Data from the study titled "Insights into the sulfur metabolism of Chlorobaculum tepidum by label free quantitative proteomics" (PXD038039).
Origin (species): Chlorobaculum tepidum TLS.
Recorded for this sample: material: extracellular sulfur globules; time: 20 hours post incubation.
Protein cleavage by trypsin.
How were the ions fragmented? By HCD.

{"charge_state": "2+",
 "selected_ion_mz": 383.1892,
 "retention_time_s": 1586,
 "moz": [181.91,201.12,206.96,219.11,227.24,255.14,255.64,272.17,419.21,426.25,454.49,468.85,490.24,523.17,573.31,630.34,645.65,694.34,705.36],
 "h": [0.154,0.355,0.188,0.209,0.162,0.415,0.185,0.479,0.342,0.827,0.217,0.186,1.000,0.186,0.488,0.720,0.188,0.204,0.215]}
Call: AGFAM[+15.9949]PR (very high, 99%)
Monoisotopic mass: 764.3639 Da | Precursor mass error: -0.1 ppm | Backbone bonds with an ion: 4 of 6 | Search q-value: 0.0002 | Protein: Molybdopterin molybdenumtransferase (moeA, Q8KCT1) | Protein positions: 58-64 | Species: Chlorobaculum tepidum | Observed mass: 764.364 Da
Fragment matches:
272.17 → y_2
419.21 → y_3
490.24 → y_4
694.34 → y_6
255.14 → y_2-NH3
426.25 → y_4-CH4SO
573.31 → y_5-CH4SO
630.34 → y_6-CH4SO